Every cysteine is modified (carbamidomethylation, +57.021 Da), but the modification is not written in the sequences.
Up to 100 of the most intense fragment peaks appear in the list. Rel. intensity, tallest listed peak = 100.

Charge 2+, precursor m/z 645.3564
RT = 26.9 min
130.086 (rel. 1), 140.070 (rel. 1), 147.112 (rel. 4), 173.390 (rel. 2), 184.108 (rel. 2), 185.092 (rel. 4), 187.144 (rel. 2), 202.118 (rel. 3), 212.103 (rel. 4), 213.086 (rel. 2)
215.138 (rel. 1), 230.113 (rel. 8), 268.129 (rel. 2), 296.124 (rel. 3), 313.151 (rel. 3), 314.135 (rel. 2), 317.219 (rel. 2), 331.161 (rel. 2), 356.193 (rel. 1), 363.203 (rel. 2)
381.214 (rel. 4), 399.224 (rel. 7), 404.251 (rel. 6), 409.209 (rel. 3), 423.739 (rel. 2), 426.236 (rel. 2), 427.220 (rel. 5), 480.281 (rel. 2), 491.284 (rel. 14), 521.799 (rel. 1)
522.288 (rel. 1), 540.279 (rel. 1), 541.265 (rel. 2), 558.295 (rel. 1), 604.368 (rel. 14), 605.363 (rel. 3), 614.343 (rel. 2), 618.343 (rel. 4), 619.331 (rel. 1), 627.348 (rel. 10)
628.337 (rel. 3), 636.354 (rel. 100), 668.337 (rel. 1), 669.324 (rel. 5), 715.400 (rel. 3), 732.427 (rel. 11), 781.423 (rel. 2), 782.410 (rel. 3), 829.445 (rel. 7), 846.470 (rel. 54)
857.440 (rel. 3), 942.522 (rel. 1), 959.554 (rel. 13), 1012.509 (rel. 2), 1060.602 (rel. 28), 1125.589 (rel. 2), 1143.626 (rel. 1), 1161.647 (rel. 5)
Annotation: 147.112 = y1, 317.219 = y3, 404.251 = y4, 491.284 = y5, 604.368 = y6, 732.427 = y7, 846.470 = y8, 423.739 = y8^2, 959.554 = y9, 480.281 = y9^2, 1060.602 = y10, 1161.647 = y11, 230.113 = b2, 331.161 = b3, 558.295 = b5, 130.086 = y1-NH3, 715.400 = y7-NH3, 829.445 = y8-NH3, 942.522 = y9-NH3, 521.799 = y10-H2O^2, 522.288 = y10-NH3^2, 212.103 = b2-H2O, 213.086 = b2-NH3, 313.151 = b3-H2O, 314.135 = b3-NH3, 426.236 = b4-H2O, 427.220 = b4-NH3, 540.279 = b5-H2O, 541.265 = b5-NH3, 668.337 = b6-H2O, 669.324 = b6-NH3, 781.423 = b7-H2O, 782.410 = b7-NH3, 1012.509 = b10-H2O, 1125.589 = b11-H2O, 202.118 = a2, 636.354 = p-H2O^2, 187.144 = internal-TI-CO, 215.138 = internal-TI, 356.193 = internal-INQ
Peptide call: QTTINQLSSGLK [0.99]
Mods: none
Theoretical neutral mass: 1288.6987 Da
Error: -0.3 ppm
Explained intensity: 85%
Backbone bonds with an ion: 10 of 11
Specificity: one end was not made by the enzyme
Residues whose order the peaks leave open: G10-L11

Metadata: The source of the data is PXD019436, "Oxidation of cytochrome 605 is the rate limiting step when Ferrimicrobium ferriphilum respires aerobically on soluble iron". The sample is from Ferrimicrobium acidiphilum DSM 19497. Experimental condition: run type: fraction series; strain: DSM 19497; material: cells; fraction: basic reverse phase fraction 08. Digestion protease: trypsin. The peptide ions were fragmented by HCD; the mass spectrometer was Orbitrap Fusion.